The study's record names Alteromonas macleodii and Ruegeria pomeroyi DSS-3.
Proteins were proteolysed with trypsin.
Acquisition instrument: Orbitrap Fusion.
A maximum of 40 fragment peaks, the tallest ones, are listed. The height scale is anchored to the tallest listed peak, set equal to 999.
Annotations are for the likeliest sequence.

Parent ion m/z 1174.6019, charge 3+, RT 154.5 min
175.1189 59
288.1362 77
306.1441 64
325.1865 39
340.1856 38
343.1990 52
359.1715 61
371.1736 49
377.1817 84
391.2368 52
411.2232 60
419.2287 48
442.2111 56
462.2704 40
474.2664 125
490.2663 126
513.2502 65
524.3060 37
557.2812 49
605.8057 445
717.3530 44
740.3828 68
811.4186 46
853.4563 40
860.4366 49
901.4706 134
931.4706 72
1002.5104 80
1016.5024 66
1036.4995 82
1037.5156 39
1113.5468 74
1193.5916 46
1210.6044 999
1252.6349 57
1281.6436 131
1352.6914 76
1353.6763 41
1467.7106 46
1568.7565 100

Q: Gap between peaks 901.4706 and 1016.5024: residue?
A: Difference 115.0318, in line with aspartate (D) (residue mass 115.0269).

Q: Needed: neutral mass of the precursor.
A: First m/z − 1.00728, then × 3: 3520.784 Da.

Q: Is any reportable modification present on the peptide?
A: Yes, specifically carbamidomethylation on C7.

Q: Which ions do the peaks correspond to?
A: [(175.1189, "y1"), (474.2664, "y4"), (717.3530, "y6"), (901.4706, "y8"), (1016.5024, "y9"), (1113.5468, "y10"), (557.2812, "y10++"), (1210.6044, "y11"), (605.8057, "y11++"), (1281.6436, "y12"), (1352.6914, "y13"), (1467.7106, "y14"), (1568.7565, "y15"), (306.1441, "b3"), (419.2287, "b4"), (490.2663, "b5"), (860.4366, "b8"), (931.4706, "b9"), (1002.5104, "b10"), (1193.5916, "y11-NH3"), (288.1362, "b3-H2O"), (391.2368, "a4"), (462.2704, "a5"), (340.1856, "internal PLE"), (343.1990, "internal SAIA"), (371.1736, "internal PC(cam)I"), (411.2232, "internal APLE"), (442.2111, "internal IAPC(cam)"), (513.2502, "internal PC(cam)IAA"), (524.3060, "internal PLEAI")]

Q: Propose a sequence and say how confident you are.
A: FSAIAPC(cam)IAAPLEAITDLVTDAAPPDALQDALDR - confident

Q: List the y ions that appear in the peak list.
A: y1, y4, y6, y8, y9, y10, y11, y12, y13, y14 and y15.